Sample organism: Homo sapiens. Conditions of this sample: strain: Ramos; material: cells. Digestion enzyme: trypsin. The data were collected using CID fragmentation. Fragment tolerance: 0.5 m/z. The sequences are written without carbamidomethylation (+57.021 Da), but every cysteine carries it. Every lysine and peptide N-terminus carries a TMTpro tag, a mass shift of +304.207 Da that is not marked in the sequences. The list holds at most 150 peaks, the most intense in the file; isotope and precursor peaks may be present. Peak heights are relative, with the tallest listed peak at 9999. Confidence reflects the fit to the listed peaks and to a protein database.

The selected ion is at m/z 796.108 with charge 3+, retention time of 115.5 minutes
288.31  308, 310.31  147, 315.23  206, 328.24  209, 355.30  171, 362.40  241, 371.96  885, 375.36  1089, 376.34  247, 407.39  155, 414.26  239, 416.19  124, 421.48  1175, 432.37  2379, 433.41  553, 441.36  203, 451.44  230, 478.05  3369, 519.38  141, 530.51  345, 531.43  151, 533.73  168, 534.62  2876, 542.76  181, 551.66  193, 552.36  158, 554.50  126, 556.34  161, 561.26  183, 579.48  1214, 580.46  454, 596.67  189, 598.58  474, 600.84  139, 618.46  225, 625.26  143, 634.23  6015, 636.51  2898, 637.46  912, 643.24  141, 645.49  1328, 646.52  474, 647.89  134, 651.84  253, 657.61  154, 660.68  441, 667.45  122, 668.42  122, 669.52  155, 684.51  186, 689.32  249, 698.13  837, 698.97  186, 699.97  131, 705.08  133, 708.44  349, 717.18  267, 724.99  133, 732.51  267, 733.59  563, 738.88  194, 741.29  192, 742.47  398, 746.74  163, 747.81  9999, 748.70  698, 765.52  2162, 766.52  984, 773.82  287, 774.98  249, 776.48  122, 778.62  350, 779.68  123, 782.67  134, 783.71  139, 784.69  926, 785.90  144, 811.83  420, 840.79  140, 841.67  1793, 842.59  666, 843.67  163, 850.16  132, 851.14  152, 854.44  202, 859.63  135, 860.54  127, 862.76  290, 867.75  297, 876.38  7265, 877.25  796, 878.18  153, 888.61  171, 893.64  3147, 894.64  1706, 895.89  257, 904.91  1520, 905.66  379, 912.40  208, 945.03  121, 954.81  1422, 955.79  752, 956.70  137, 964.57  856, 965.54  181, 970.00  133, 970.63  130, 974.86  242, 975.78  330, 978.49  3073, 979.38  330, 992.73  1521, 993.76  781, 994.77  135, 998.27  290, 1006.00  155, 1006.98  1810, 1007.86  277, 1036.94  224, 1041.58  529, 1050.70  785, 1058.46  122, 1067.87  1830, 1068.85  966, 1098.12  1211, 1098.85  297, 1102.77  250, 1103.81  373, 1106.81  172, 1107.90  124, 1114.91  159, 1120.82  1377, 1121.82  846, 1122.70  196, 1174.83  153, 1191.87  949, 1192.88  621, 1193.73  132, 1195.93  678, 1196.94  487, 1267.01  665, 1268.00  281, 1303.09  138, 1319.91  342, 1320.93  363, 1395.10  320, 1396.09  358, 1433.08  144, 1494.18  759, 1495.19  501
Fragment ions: 288.31 (y2) | 362.40 (b1) | 371.96 (b5++) | 375.36 (y3) | 376.34 (y3 isotope) | 421.48 (b6++) | 432.37 (y4) | 433.41 (y4 isotope) | 478.05 (b7++) | 530.51 (b3) | 531.43 (b3 isotope) | 534.62 (b8++) | 579.48 (y5) | 580.46 (y5 isotope) | 618.46 (y6-H2O) | 634.23 (b10++) | 636.51 (y6) | 637.46 (y6 isotope) | 645.49 (b4) | 646.52 (b4 isotope) | 660.68 (y12++) | 698.13 (b11++) | 717.18 (y13++) | 742.47 (b5) | 747.81 (b12++) | 765.52 (y7) | 766.52 (y7 isotope) | 773.82 (y14++) | 841.67 (b6) | 842.59 (b6 isotope) | 876.38 (b14++) | 893.64 (y8) | 894.64 (y8 isotope) | 904.91 (b15++) | 954.81 (b7) | 955.79 (b7 isotope) | 964.57 (y18++) | 978.49 (b16++) | 992.73 (y9) | 993.76 (y9 isotope) | 1006.98 (b17++) | 1067.87 (b8) | 1068.85 (b8 isotope) | 1102.77 (y10-H2O) | 1120.82 (y10) | 1121.82 (y10 isotope) | 1191.87 (y11) | 1192.88 (y11 isotope) | 1195.93 (b9) | 1196.94 (b9 isotope) | 1267.01 (b10) | 1268.00 (b10 isotope) | 1319.91 (y12) | 1395.10 (b11)
Top candidate: GPADPVLLQAQVQEGFGSLR
How sure: confident
Chemical formula: C100[13C]7H173N27[15N]2O32 | Monoisotopic mass: 2385.2977 Da | Matched intensity: 77% | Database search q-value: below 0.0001 | Observed mass: 2385.302 Da